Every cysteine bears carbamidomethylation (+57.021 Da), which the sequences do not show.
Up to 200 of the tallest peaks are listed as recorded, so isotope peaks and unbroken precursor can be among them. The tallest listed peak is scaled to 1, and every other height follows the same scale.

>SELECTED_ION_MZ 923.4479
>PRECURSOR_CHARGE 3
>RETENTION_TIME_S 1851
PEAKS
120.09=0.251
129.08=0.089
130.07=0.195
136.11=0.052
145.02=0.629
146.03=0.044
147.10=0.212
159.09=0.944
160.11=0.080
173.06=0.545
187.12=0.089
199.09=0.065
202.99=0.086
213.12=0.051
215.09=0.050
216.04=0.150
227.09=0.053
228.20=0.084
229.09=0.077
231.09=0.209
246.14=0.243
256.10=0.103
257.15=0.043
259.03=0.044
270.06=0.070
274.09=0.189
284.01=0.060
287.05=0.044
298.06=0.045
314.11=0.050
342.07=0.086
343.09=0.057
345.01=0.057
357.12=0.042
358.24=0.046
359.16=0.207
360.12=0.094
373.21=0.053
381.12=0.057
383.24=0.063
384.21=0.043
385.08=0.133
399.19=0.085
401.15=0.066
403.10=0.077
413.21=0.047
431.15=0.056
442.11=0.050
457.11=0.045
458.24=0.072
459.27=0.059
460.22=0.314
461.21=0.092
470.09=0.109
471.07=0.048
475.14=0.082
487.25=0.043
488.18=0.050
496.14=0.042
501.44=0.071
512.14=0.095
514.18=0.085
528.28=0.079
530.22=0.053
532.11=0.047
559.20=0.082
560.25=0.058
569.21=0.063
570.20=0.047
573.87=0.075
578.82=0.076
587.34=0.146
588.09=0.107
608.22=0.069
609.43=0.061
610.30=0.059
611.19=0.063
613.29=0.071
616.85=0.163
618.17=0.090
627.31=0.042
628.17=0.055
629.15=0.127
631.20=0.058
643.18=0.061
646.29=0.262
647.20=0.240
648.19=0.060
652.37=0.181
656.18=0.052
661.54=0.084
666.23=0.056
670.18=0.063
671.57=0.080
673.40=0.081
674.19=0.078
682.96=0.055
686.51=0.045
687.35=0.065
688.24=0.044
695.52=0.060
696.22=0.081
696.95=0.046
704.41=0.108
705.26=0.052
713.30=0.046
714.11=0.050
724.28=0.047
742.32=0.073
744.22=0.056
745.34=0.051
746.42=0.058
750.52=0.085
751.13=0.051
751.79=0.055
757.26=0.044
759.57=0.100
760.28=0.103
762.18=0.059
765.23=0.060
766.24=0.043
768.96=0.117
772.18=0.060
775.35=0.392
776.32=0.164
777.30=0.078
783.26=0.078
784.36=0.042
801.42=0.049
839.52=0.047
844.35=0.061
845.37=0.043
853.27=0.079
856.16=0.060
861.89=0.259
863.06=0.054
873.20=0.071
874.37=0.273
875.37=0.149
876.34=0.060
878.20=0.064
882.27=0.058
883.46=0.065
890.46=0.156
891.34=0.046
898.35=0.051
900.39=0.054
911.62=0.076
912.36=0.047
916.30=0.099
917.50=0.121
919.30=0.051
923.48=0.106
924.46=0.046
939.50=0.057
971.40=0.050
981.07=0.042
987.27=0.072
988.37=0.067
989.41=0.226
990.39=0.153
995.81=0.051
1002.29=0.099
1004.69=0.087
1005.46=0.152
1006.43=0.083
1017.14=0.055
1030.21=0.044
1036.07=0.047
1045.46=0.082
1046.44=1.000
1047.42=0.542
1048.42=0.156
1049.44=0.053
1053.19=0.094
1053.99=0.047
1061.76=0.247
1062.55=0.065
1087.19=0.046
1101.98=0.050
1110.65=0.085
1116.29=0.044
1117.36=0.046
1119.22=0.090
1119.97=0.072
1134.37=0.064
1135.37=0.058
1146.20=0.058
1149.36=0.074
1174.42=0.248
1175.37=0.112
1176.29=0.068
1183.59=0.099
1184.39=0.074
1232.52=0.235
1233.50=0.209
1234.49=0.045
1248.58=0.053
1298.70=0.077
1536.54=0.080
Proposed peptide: TATEEDIREEFSQWGDVESVTIVK
Confidence in the match: 99%
Next best: none
Mods: none; Chemical formula: C120H186N30O45; Mass error: +1.1 ppm; Explained intensity: 49%; Backbone bonds with an ion: 20 of 23; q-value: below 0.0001; Taxon: Drosophila melanogaster; Observed mass: 2767.322 Da
Fragment annotation:
147.10: y1
246.14: y2
359.16: y3
460.22: y4
559.20: y5
646.29: y6
775.35: y7
874.37: y8
989.41: y9
1046.44: y10
1232.52: y11
616.85: y11 2+
724.28: y13 2+
1005.46: y17 2+
1119.22: y19 2+
1183.59: y20 2+
173.06: b2
274.09: b3
403.10: b4
532.11: b5
760.28: b7
916.30: b8
1045.46: b9
1174.42: b10
1536.54: b13
768.96: b13 2+
861.89: b14 2+
890.46: b15 2+
971.40: y9-H2O
256.10: b3-H2O
385.08: b4-H2O
629.15: b6-H2O
898.35: b8-H2O
145.02: a2
514.18: b5-H2O or b9-H2O 2+
1061.76: y18 2+ or b18 2+
917.50: p-H2O 3+
120.09: immonium F
159.09: immonium W
461.21: y4 13C
776.32: y7 13C
875.37: y8 13C
990.39: y9 13C
1047.42: y10 13C
1175.37: b10 13C
1233.50: y11 13C

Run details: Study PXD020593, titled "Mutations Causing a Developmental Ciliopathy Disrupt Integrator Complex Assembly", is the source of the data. Organisms in this study: Drosophila melanogaster and Homo sapiens. Nuclear extracts, anti-FLAG agarose immunoprecipitation, S-Trap digestion with trypsin; nanoLC-MS/MS on C18 PepMap column, Orbitrap Fusion, positive mode top-speed DDA with ion-trap CID MS/MS, label free. Sample details: strain: S2. Protein cleavage by trypsin. Spectra from Orbitrap Fusion. Fragment m/z values are accurate only to about 0.5.